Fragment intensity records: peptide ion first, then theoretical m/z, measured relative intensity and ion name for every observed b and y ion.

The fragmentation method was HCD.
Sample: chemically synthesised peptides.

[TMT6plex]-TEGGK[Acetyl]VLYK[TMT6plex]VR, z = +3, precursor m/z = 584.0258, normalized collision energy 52
<pre>
* peak_mz:175.119 | i:100 | annotation:y1
* peak_mz:274.187 | i:17 | annotation:y2
* peak_mz:331.218 | i:36 | annotation:b1
* peak_mz:372.708 | i:2 | annotation:b5(2+)
* peak_mz:397.758 | i:2 | annotation:y4(2+)
* peak_mz:454.300 | i:2 | annotation:y5(2+)
* peak_mz:460.260 | i:36 | annotation:b2
* peak_mz:517.282 | i:20 | annotation:b3
* peak_mz:574.303 | i:35 | annotation:b4
* peak_mz:631.445 | i:6 | annotation:y3
* peak_mz:744.409 | i:62 | annotation:b5
* peak_mz:794.509 | i:9 | annotation:y4
* peak_mz:843.477 | i:22 | annotation:b6
* peak_mz:907.593 | i:11 | annotation:y5
* peak_mz:956.561 | i:7 | annotation:b7
* peak_mz:1006.661 | i:4 | annotation:y6
* peak_mz:1290.810 | i:2 | annotation:y9
</pre>

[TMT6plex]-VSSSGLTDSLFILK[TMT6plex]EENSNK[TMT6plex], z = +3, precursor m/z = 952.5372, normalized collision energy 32
<pre>
* peak_mz:329.239 | i:56 | annotation:b1
* peak_mz:376.276 | i:67 | annotation:y1
* peak_mz:416.271 | i:22 | annotation:b2
* peak_mz:503.303 | i:11 | annotation:b3
* peak_mz:577.351 | i:11 | annotation:y3
* peak_mz:590.335 | i:11 | annotation:b4
* peak_mz:653.872 | i:22 | annotation:y7(2+)
* peak_mz:691.394 | i:33 | annotation:y4
* peak_mz:710.414 | i:22 | annotation:y8(2+)
* peak_mz:760.440 | i:22 | annotation:b6
* peak_mz:766.956 | i:22 | annotation:y9(2+)
* peak_mz:820.436 | i:22 | annotation:y5
* peak_mz:840.490 | i:33 | annotation:y10(2+)
* peak_mz:861.488 | i:11 | annotation:b7
* peak_mz:940.548 | i:100 | annotation:y12(2+)
* peak_mz:949.479 | i:44 | annotation:y6
* peak_mz:954.066 | i:67 | annotation:b14(2+)
* peak_mz:976.515 | i:56 | annotation:b8
* peak_mz:998.062 | i:11 | annotation:y13(2+)
* peak_mz:1018.588 | i:33 | annotation:b15(2+)
* peak_mz:1048.586 | i:22 | annotation:y14(2+)
* peak_mz:1063.547 | i:11 | annotation:b9
* peak_mz:1083.109 | i:33 | annotation:b16(2+)
* peak_mz:1133.638 | i:22 | annotation:y16(2+)
* peak_mz:1140.130 | i:22 | annotation:b17(2+)
* peak_mz:1176.631 | i:22 | annotation:b10
* peak_mz:1177.154 | i:22 | annotation:y17(2+)
* peak_mz:1183.646 | i:11 | annotation:b18(2+)
* peak_mz:1220.670 | i:22 | annotation:y18(2+)
* peak_mz:1240.668 | i:22 | annotation:b19(2+)
* peak_mz:1264.186 | i:89 | annotation:y19(2+)
* peak_mz:1306.737 | i:22 | annotation:y7
* peak_mz:1323.699 | i:22 | annotation:b11
* peak_mz:1419.821 | i:22 | annotation:y8
</pre>

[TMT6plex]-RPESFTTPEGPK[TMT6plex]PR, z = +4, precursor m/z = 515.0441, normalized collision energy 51
<pre>
* peak_mz:175.119 | i:95 | annotation:y1
* peak_mz:193.639 | i:21 | annotation:b1(2+)
* peak_mz:242.166 | i:5 | annotation:b2(2+)
* peak_mz:272.172 | i:100 | annotation:y2
* peak_mz:306.687 | i:76 | annotation:b3(2+)
* peak_mz:337.205 | i:21 | annotation:y7(3+)
* peak_mz:350.203 | i:73 | annotation:b4(2+)
* peak_mz:363.745 | i:12 | annotation:y4(2+)
* peak_mz:392.256 | i:94 | annotation:y5(2+)
* peak_mz:423.737 | i:40 | annotation:b5(2+)
* peak_mz:456.777 | i:21 | annotation:y6(2+)
* peak_mz:474.261 | i:51 | annotation:b6(2+)
* peak_mz:483.324 | i:11 | annotation:b2
* peak_mz:505.303 | i:63 | annotation:y7(2+)
* peak_mz:524.785 | i:26 | annotation:b7(2+)
* peak_mz:555.827 | i:6 | annotation:y8(2+)
* peak_mz:612.367 | i:37 | annotation:b3
* peak_mz:637.833 | i:5 | annotation:b9(2+)
* peak_mz:699.399 | i:18 | annotation:b4
* peak_mz:726.482 | i:15 | annotation:y4
* peak_mz:783.504 | i:39 | annotation:y5
* peak_mz:947.515 | i:10 | annotation:b6
* peak_mz:1009.599 | i:33 | annotation:y7
* peak_mz:1048.562 | i:9 | annotation:b7
</pre>

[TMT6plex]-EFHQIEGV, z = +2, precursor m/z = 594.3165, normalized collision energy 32
<pre>
* peak_mz:118.086 | i:2 | annotation:y1
* peak_mz:175.108 | i:1 | annotation:y2
* peak_mz:304.150 | i:2 | annotation:y3
* peak_mz:359.213 | i:2 | annotation:b1
* peak_mz:386.203 | i:100 | annotation:b4(2+)
* peak_mz:417.234 | i:2 | annotation:y4
* peak_mz:442.745 | i:21 | annotation:b5(2+)
* peak_mz:506.281 | i:6 | annotation:b2
* peak_mz:507.266 | i:28 | annotation:b6(2+)
* peak_mz:535.777 | i:8 | annotation:b7(2+)
* peak_mz:643.340 | i:27 | annotation:b3
* peak_mz:771.399 | i:11 | annotation:b4
* peak_mz:884.483 | i:3 | annotation:b5
</pre>

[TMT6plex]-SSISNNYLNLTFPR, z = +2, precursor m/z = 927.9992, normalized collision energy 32
<pre>
* peak_mz:175.119 | i:21 | annotation:y1
* peak_mz:272.172 | i:63 | annotation:y2
* peak_mz:317.202 | i:100 | annotation:b1
* peak_mz:404.234 | i:88 | annotation:b2
* peak_mz:419.240 | i:34 | annotation:y3
* peak_mz:517.318 | i:77 | annotation:b3
* peak_mz:520.288 | i:29 | annotation:y4
* peak_mz:604.350 | i:38 | annotation:b4
* peak_mz:633.372 | i:21 | annotation:y5
* peak_mz:718.393 | i:32 | annotation:b5
* peak_mz:747.415 | i:32 | annotation:y6
* peak_mz:832.436 | i:66 | annotation:b6
* peak_mz:860.499 | i:58 | annotation:y7
* peak_mz:995.500 | i:63 | annotation:b7
* peak_mz:1023.562 | i:28 | annotation:y8
* peak_mz:1108.584 | i:48 | annotation:b8
* peak_mz:1137.605 | i:26 | annotation:y9
* peak_mz:1222.627 | i:40 | annotation:b9
* peak_mz:1251.648 | i:30 | annotation:y10
* peak_mz:1335.711 | i:25 | annotation:b10
* peak_mz:1338.680 | i:91 | annotation:y11
* peak_mz:1436.758 | i:24 | annotation:b11
* peak_mz:1451.764 | i:25 | annotation:y12
* peak_mz:1538.796 | i:43 | annotation:y13
* peak_mz:1583.827 | i:11 | annotation:b12
* peak_mz:1680.879 | i:13 | annotation:b13
</pre>

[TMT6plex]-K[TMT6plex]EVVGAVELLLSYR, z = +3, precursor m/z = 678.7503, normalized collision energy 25
<pre>
* peak_mz:175.119 | i:27 | annotation:y1
* peak_mz:358.739 | i:45 | annotation:b2(2+)
* peak_mz:408.273 | i:79 | annotation:b3(2+)
* peak_mz:425.214 | i:21 | annotation:y3
* peak_mz:457.807 | i:100 | annotation:b4(2+)
* peak_mz:486.318 | i:30 | annotation:b5(2+)
* peak_mz:521.837 | i:64 | annotation:b6(2+)
* peak_mz:538.298 | i:24 | annotation:y4
* peak_mz:571.371 | i:64 | annotation:b7(2+)
* peak_mz:635.892 | i:88 | annotation:b8(2+)
* peak_mz:651.382 | i:30 | annotation:y5
* peak_mz:692.434 | i:76 | annotation:b9(2+)
* peak_mz:748.976 | i:70 | annotation:b10(2+)
* peak_mz:764.466 | i:24 | annotation:y6
* peak_mz:805.518 | i:39 | annotation:b11(2+)
* peak_mz:849.034 | i:36 | annotation:b12(2+)
* peak_mz:893.509 | i:33 | annotation:y7
* peak_mz:992.578 | i:27 | annotation:y8
* peak_mz:1120.636 | i:58 | annotation:y10
* peak_mz:1219.704 | i:45 | annotation:y11
* peak_mz:1318.773 | i:21 | annotation:y12
</pre>

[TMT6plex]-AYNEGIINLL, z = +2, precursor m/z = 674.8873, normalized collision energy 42
<pre>
* peak_mz:132.102 | i:2 | annotation:y1
* peak_mz:245.186 | i:5 | annotation:y2
* peak_mz:301.207 | i:14 | annotation:b1
* peak_mz:464.271 | i:13 | annotation:b2
* peak_mz:578.314 | i:22 | annotation:b3
* peak_mz:707.356 | i:19 | annotation:b4
* peak_mz:764.378 | i:100 | annotation:b5
* peak_mz:877.462 | i:39 | annotation:b6
* peak_mz:990.546 | i:5 | annotation:b7
* peak_mz:1104.589 | i:4 | annotation:b8
</pre>

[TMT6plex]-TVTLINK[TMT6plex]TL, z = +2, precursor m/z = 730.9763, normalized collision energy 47
<pre>
* peak_mz:331.218 | i:100 | annotation:b1
* peak_mz:430.286 | i:57 | annotation:b2
* peak_mz:531.334 | i:85 | annotation:b3
* peak_mz:590.407 | i:10 | annotation:y3
* peak_mz:644.418 | i:37 | annotation:b4
* peak_mz:704.450 | i:15 | annotation:y4
* peak_mz:757.502 | i:11 | annotation:b5
* peak_mz:817.534 | i:7 | annotation:y5
* peak_mz:871.545 | i:5 | annotation:b6
* peak_mz:930.619 | i:3 | annotation:y6
* peak_mz:1031.666 | i:2 | annotation:y7
* peak_mz:1130.735 | i:1 | annotation:y8
</pre>

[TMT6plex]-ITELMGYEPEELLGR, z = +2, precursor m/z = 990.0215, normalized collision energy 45
<pre>
* peak_mz:175.119 | i:51 | annotation:y1
* peak_mz:232.140 | i:18 | annotation:y2
* peak_mz:343.254 | i:62 | annotation:b1
* peak_mz:345.224 | i:13 | annotation:y3
* peak_mz:444.302 | i:42 | annotation:b2
* peak_mz:458.309 | i:34 | annotation:y4
* peak_mz:573.345 | i:100 | annotation:b3
* peak_mz:587.351 | i:34 | annotation:y5
* peak_mz:686.429 | i:49 | annotation:b4
* peak_mz:716.394 | i:2 | annotation:y6
* peak_mz:813.446 | i:46 | annotation:y7
* peak_mz:817.469 | i:24 | annotation:b5
* peak_mz:874.491 | i:41 | annotation:b6
* peak_mz:942.489 | i:3 | annotation:y8
* peak_mz:1037.554 | i:9 | annotation:b7
* peak_mz:1105.552 | i:2 | annotation:y9
* peak_mz:1162.574 | i:5 | annotation:y10
* peak_mz:1166.596 | i:8 | annotation:b8
* peak_mz:1293.614 | i:3 | annotation:y11
* peak_mz:1406.698 | i:4 | annotation:y12
</pre>

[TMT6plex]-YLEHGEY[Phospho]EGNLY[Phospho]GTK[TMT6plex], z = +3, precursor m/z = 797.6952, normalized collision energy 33
<pre>
* peak_mz:376.276 | i:28 | annotation:y1
* peak_mz:386.713 | i:14 | annotation:b4(2+)
* peak_mz:393.234 | i:8 | annotation:b1
* peak_mz:415.224 | i:20 | annotation:b5(2+)
* peak_mz:445.733 | i:12 | annotation:y5(2+)
* peak_mz:477.323 | i:15 | annotation:y2
* peak_mz:479.745 | i:52 | annotation:b6(2+)
* peak_mz:502.754 | i:2 | annotation:y6(2+)
* peak_mz:506.318 | i:7 | annotation:b2
* peak_mz:534.345 | i:82 | annotation:y3
* peak_mz:601.260 | i:55 | annotation:b7(2+)
* peak_mz:635.360 | i:30 | annotation:b3
* peak_mz:665.781 | i:46 | annotation:b8(2+)
* peak_mz:694.292 | i:35 | annotation:b9(2+)
* peak_mz:751.314 | i:100 | annotation:b10(2+)
* peak_mz:772.419 | i:30 | annotation:b4
* peak_mz:777.375 | i:65 | annotation:y4
* peak_mz:807.856 | i:26 | annotation:b11(2+)
* peak_mz:829.441 | i:7 | annotation:b5
* peak_mz:878.863 | i:4 | annotation:y12(2+)
* peak_mz:890.459 | i:24 | annotation:y5
* peak_mz:929.370 | i:9 | annotation:b12(2+)
* peak_mz:957.881 | i:2 | annotation:b13(2+)
* peak_mz:958.483 | i:12 | annotation:b6
* peak_mz:999.926 | i:2 | annotation:y14(2+)
* peak_mz:1004.502 | i:9 | annotation:y6
* peak_mz:1061.523 | i:19 | annotation:y7
* peak_mz:1190.566 | i:3 | annotation:y8
* peak_mz:1201.513 | i:5 | annotation:b7
* peak_mz:1330.555 | i:3 | annotation:b8
* peak_mz:1433.595 | i:2 | annotation:y9
* peak_mz:1501.620 | i:3 | annotation:b10
</pre>

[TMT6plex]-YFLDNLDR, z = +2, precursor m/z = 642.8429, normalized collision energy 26
<pre>
* peak_mz:175.119 | i:100 | annotation:y1
* peak_mz:517.273 | i:80 | annotation:y4
* peak_mz:768.413 | i:80 | annotation:b4
* peak_mz:1110.567 | i:40 | annotation:b7
</pre>

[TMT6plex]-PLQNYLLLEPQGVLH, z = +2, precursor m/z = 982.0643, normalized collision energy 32
<pre>
* peak_mz:156.077 | i:100 | annotation:y1
* peak_mz:269.161 | i:73 | annotation:y2
* peak_mz:368.229 | i:6 | annotation:y3
* peak_mz:425.251 | i:19 | annotation:y4
* peak_mz:440.307 | i:9 | annotation:b2
* peak_mz:553.309 | i:1 | annotation:y5
* peak_mz:568.366 | i:10 | annotation:b3
* peak_mz:650.362 | i:52 | annotation:y6
* peak_mz:682.409 | i:10 | annotation:b4
* peak_mz:779.405 | i:6 | annotation:y7
* peak_mz:845.472 | i:23 | annotation:b5
* peak_mz:892.489 | i:4 | annotation:y8
* peak_mz:958.556 | i:40 | annotation:b6
* peak_mz:1005.573 | i:3 | annotation:y9
* peak_mz:1071.640 | i:46 | annotation:b7
* peak_mz:1118.657 | i:1 | annotation:y10
* peak_mz:1184.724 | i:37 | annotation:b8
* peak_mz:1313.767 | i:87 | annotation:b9
* peak_mz:1538.878 | i:3 | annotation:b11
* peak_mz:1595.899 | i:2 | annotation:b12
* peak_mz:1694.968 | i:5 | annotation:b13
* peak_mz:1808.052 | i:3 | annotation:b14
</pre>

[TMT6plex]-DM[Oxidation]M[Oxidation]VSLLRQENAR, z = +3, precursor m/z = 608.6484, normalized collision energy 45
<pre>
* peak_mz:175.119 | i:100 | annotation:y1
* peak_mz:246.156 | i:17 | annotation:y2
* peak_mz:345.197 | i:72 | annotation:b1
* peak_mz:360.199 | i:46 | annotation:y3
* peak_mz:387.204 | i:7 | annotation:y6(2+)
* peak_mz:443.746 | i:6 | annotation:y7(2+)
* peak_mz:489.242 | i:27 | annotation:y4
* peak_mz:492.233 | i:25 | annotation:b2
* peak_mz:500.288 | i:28 | annotation:y8(2+)
* peak_mz:543.804 | i:10 | annotation:y9(2+)
* peak_mz:593.339 | i:24 | annotation:y10(2+)
* peak_mz:617.300 | i:50 | annotation:y5
* peak_mz:639.268 | i:3 | annotation:b3
</pre>